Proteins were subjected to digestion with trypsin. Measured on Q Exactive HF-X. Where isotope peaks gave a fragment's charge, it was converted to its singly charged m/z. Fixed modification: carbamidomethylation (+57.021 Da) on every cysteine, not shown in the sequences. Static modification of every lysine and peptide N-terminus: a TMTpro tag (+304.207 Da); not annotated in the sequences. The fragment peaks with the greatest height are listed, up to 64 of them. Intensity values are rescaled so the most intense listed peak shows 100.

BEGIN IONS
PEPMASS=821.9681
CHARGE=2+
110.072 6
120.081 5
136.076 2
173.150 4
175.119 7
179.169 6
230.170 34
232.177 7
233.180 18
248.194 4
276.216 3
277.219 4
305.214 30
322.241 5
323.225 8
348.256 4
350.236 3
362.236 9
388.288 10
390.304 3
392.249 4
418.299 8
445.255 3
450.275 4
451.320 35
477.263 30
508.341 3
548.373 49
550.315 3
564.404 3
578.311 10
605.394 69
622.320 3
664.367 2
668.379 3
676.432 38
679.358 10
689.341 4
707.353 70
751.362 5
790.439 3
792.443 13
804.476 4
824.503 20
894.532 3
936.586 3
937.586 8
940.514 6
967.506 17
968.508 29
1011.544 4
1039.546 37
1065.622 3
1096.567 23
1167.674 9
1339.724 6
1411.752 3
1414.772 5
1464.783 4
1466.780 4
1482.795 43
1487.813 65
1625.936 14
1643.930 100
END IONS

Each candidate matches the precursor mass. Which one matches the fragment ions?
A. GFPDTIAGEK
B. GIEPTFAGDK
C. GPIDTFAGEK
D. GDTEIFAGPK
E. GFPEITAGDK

D, peptide GDTEIFAGPK.

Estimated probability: 0.99
Peaks accounted for:
mz,ion
120.081,Imm-F
305.214,intact tag
362.236,b1
451.320,y1
477.263,b2
548.373,y2
550.315,a3
578.311,b3
605.394,y3
676.432,y4
679.358,a4
689.341,b4-H2O
707.353,b4
936.586,y6
967.506,b6
1065.622,y7